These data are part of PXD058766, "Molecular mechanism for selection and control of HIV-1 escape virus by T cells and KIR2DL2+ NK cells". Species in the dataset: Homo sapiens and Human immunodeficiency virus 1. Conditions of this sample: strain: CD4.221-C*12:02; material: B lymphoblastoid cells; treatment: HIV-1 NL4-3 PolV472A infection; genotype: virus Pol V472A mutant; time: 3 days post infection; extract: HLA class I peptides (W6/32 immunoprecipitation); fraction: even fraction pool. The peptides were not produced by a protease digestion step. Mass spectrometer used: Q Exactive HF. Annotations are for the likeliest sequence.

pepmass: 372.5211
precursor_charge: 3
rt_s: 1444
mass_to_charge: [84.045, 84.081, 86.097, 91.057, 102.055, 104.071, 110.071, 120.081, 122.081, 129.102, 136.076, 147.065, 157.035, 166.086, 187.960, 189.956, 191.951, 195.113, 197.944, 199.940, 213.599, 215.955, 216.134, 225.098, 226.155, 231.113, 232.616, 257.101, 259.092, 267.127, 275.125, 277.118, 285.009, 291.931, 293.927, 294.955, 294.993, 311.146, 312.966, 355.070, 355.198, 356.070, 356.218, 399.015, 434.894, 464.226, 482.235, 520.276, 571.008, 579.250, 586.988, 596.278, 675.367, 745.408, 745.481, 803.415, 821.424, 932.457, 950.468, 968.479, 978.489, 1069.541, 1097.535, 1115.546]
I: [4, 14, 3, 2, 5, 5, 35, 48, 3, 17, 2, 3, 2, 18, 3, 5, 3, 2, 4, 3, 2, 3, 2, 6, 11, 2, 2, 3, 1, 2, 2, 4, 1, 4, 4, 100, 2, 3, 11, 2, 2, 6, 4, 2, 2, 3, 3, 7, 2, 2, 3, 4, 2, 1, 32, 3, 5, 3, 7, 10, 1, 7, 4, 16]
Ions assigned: y1+ +F 166.086 | y4+ +PKE 520.276 | y8+ 978.489 | b2+ +HS 225.098 | b4+ +KE 482.235 | b5+ +N 596.278 | b7+ +PK 821.424 | b8+ +E 950.468 | y2-H2O+ 277.118 | b4-H2O+ 464.226 | b4-H2O++ 232.616 | b5-NH3+ 579.250 | b7-H2O+ 803.415 | b8-H2O+ 932.457 | p+ 1115.546 | int. PKE 355.198 | immonium E-H2O 84.045 | immonium K-NH3 84.081 | immonium E 102.055 | immonium H 110.071 | immonium F 120.081
Best hit: HSKENPKEF
Estimated confidence: 99%
PTMs: none; Molecular formula: C49H74N14O16; Theoretical neutral mass: 1114.5407 Da; Precursor error: +0.7 ppm; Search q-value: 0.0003; Organism: Homo sapiens; Neutral mass: 1114.541 Da; Residues whose order the peaks leave open: K3-E4, P6-K7